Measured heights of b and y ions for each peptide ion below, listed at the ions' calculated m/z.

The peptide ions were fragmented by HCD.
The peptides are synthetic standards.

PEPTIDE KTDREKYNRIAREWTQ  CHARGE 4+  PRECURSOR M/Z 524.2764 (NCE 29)
147.076 / 18 (y1)
583.976 / 7 (y13(3+))
622.319 / 11 (y14(3+))
650.010 / 14 (b15(3+))
656.001 / 100 (y15(3+))

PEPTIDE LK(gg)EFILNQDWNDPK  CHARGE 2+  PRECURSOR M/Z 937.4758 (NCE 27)
147.113 / 5 (y1)
244.166 / 100 (y2)
356.229 / 32 (b2)
359.193 / 8 (y3)
473.235 / 8 (y4)
485.272 / 33 (b3)
632.340 / 21 (b4)
659.315 / 19 (y5)
745.424 / 42 (b5)
774.342 / 14 (y6)
858.508 / 30 (b6)
880.934 / 26 (y13(2+))
902.400 / 23 (y7)
972.551 / 9 (b7)
1016.443 / 58 (y8)
1129.527 / 92 (y9)
1215.637 / 11 (b9)
1242.611 / 41 (y10)
1389.680 / 50 (y11)
1518.722 / 67 (y12)
1630.786 / 25 (b12)

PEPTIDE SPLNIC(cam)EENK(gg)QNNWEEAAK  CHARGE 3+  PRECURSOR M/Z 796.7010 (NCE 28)
147.113 / 28 (y1)
185.092 / 42 (b2)
218.150 / 32 (y2)
289.187 / 35 (y3)
298.176 / 30 (b3)
412.219 / 54 (b4)
418.230 / 34 (y4)
525.303 / 42 (b5)
547.272 / 39 (y5)
650.304 / 15 (b10(2+))
666.321 / 23 (y10(2+))
685.334 / 9 (b6)
714.333 / 10 (b11(2+))
723.342 / 16 (y11(2+))
733.352 / 45 (y6)
787.863 / 16 (y12(2+))
814.376 / 12 (b7)
847.394 / 48 (y7)
852.385 / 11 (y13(2+))
932.400 / 64 (y14(2+))
943.419 / 19 (b8)
961.437 / 100 (y8)
988.942 / 45 (y15(2+))
1045.964 / 48 (y16(2+))
1057.462 / 17 (b9)
1089.496 / 61 (y9)
1102.505 / 21 (y17(2+))
1331.634 / 9 (y10)
1445.677 / 7 (y11)

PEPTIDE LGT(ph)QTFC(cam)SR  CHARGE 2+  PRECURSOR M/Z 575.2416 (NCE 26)
171.113 / 18 (b2)
175.119 / 5 (y1)
262.151 / 13 (y2)
352.127 / 21 (b3)
399.682 / 5 (y6(2+))
422.182 / 30 (y3)
480.185 / 5 (b4)
518.700 / 1 (y8(2+))
569.250 / 58 (y4)
581.233 / 3 (b5)
670.298 / 100 (y5)
798.356 / 44 (y6)
979.370 / 3 (y7)
1036.392 / 16 (y8)

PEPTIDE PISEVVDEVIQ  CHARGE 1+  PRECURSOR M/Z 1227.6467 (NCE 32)
211.144 / 14 (b2)
260.160 / 8 (y2)
298.176 / 22 (b3)
427.219 / 100 (b4)
526.287 / 99 (b5)
625.356 / 41 (b6)
740.383 / 49 (b7)
869.425 / 61 (b8)
968.494 / 25 (b9)
1081.578 / 4 (b10)

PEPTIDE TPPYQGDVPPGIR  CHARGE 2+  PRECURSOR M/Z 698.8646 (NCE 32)
175.119 / 7 (y1)
199.108 / 20 (b2)
296.160 / 6 (b3)
377.216 / 1 (y7(2+))
442.277 / 5 (y4)
459.224 / 4 (b4)
539.330 / 36 (y5)
587.282 / 4 (b5)
599.814 / 14 (y11(2+))
638.398 / 34 (y6)
648.341 / 100 (y12(2+))
753.425 / 4 (y7)
759.331 / 1 (b7)
810.447 / 30 (y8)
858.399 / 3 (b8)
938.505 / 21 (y9)
1101.569 / 16 (y10)
1198.621 / 72 (y11)

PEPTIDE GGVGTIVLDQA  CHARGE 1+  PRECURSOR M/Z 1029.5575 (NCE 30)
214.119 / 10 (b3)
218.114 / 33 (y2)
271.140 / 30 (b4)
333.140 / 30 (y3)
372.188 / 57 (b5)
446.225 / 17 (y4)
485.272 / 100 (b6)
545.293 / 30 (y5)
584.340 / 60 (b7)
697.424 / 17 (b8)
812.451 / 13 (b9)

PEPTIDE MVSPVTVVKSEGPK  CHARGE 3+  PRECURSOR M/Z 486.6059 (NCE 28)
147.113 / 2 (y1)
231.116 / 14 (b2)
244.166 / 1 (y2)
301.187 / 4 (y3)
318.148 / 2 (b3)
472.774 / 6 (y9(2+))
517.262 / 4 (y5)
522.308 / 4 (y10(2+))
570.835 / 33 (y11(2+))
614.351 / 100 (y12(2+))
645.357 / 6 (y6)
663.885 / 21 (y13(2+))
744.425 / 9 (y7)
843.493 / 5 (y8)
944.541 / 11 (y9)
1043.609 / 3 (y10)

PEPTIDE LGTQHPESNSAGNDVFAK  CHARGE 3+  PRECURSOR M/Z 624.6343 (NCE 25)
147.113 / 6 (y1)
171.113 / 7 (b2)
218.150 / 6 (y2)
272.160 / 1 (b3)
347.182 / 1 (y6(2+))
365.218 / 11 (y3)
375.693 / 3 (y7(2+))
400.219 / 2 (b4)
411.211 / 7 (y8(2+))
425.706 / 2 (b8(2+))
454.727 / 6 (y9(2+))
464.287 / 7 (y4)
482.728 / 8 (b9(2+))
511.749 / 3 (y10(2+))
526.244 / 29 (b10(2+))
537.278 / 12 (b5)
555.265 / 1 (y11(2+))
561.762 / 7 (b11(2+))
579.314 / 7 (y5)
590.273 / 3 (b12(2+))
647.295 / 2 (b13(2+))
668.312 / 20 (y13(2+))
693.357 / 15 (y6)
704.808 / 7 (b14(2+))
736.842 / 3 (y14(2+))
750.378 / 100 (y7)
754.342 / 2 (b15(2+))
763.373 / 4 (b7)
800.871 / 3 (y15(2+))
821.415 / 37 (y8)
827.876 / 1 (b16(2+))
850.405 / 4 (b8)
851.395 / 19 (y16(2+))
863.395 / 2 (b17(2+))
879.906 / 43 (y17(2+))
908.447 / 14 (y9)
964.448 / 9 (b9)
1022.490 / 3 (y10)
1051.480 / 8 (b10)
1109.522 / 3 (y11)
1122.517 / 2 (b11)
1335.618 / 2 (y13)

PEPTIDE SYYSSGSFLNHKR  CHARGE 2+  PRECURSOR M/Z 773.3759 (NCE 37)
175.119 / 31 (y1)
251.103 / 78 (b2)
303.214 / 17 (y2)
407.738 / 5 (y6(2+))
414.166 / 11 (b3)
440.273 / 21 (y3)
451.254 / 4 (y7(2+))
479.764 / 5 (y8(2+))
523.281 / 12 (y9(2+))
554.316 / 28 (y4)
566.797 / 15 (y10(2+))
648.328 / 9 (y11(2+))
667.400 / 25 (y5)
814.468 / 22 (y6)
901.500 / 19 (y7)
958.522 / 58 (y8)
1045.554 / 64 (y9)
1132.586 / 100 (y10)
1295.649 / 41 (y11)

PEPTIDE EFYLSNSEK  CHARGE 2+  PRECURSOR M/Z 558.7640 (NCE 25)
147.113 / 3 (y1)
276.155 / 2 (y2)
277.118 / 19 (b2)
339.177 / 3 (y6(2+))
363.187 / 5 (y3)
420.709 / 19 (y7(2+))
440.182 / 6 (b3)
477.230 / 12 (y4)
494.243 / 2 (y8(2+))
564.262 / 100 (y5)
677.346 / 49 (y6)
840.410 / 39 (y7)

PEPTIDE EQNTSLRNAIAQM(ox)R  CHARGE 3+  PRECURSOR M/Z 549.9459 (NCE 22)
258.108 / 13 (b2)
261.129 / 10 (y4(2+))
317.671 / 10 (y5(2+))
322.154 / 3 (y2)
353.189 / 3 (y6(2+))
372.151 / 1 (b3)
450.213 / 17 (y3)
488.261 / 17 (y8(2+))
507.752 / 9 (b9(2+))
521.250 / 100 (y4)
544.803 / 26 (y9(2+))
564.294 / 4 (b10(2+))
588.319 / 74 (y10(2+))
634.334 / 34 (y5)
638.843 / 36 (y11(2+))
695.865 / 96 (y12(2+))
705.371 / 4 (y6)
759.894 / 3 (y13(2+))
819.414 / 5 (y7)
1014.496 / 1 (b9)